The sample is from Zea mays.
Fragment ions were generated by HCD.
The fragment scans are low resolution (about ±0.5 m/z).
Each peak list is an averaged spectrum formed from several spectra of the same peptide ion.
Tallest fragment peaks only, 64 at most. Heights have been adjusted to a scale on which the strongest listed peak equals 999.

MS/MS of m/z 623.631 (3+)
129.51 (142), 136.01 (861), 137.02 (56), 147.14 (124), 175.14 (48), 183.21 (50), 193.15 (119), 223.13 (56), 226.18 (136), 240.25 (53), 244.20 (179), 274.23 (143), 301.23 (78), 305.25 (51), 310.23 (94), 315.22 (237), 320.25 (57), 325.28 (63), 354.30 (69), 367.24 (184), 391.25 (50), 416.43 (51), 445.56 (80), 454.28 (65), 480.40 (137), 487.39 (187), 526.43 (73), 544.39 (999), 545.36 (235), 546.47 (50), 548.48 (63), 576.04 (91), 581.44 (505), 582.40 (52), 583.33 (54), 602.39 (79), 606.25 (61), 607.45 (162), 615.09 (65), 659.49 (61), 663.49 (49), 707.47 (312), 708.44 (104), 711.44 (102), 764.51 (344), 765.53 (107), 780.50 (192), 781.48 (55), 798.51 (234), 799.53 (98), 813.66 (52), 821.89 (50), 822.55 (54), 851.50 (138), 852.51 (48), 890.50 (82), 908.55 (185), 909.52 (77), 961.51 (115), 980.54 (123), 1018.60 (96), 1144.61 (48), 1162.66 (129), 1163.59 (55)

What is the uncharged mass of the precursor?
Computed: 1867.871 Da. Method: (m/z − 1.00728) × 3.

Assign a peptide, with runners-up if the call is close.
KPQVEESYGSGYGSRPQ
Reliability: 0.99

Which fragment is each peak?
544.39 y5, 136.01 imm Y, 764.51 y7, 707.47 y6, 545.36 y5 iso1, 798.51 b7, 780.50 b7-H2O, 487.39 y4, 908.55 y9, 244.20 y2, 851.50 y8, 226.18 b2 or y2-H2O, 1162.66 b11, 147.14 y1, 961.51 b8, 765.53 y7 iso1, 708.44 y6 iso1, 711.44 b6, 799.53 b7 iso1, 1018.60 b9, 890.50 y9-H2O, 909.52 y9 iso1, 526.43 y5-H2O, 354.30 b3, 1163.59 b11 iso1, 822.55 y15++, 663.49 b12++, 852.51 y8 iso1, 1144.61 b11-H2O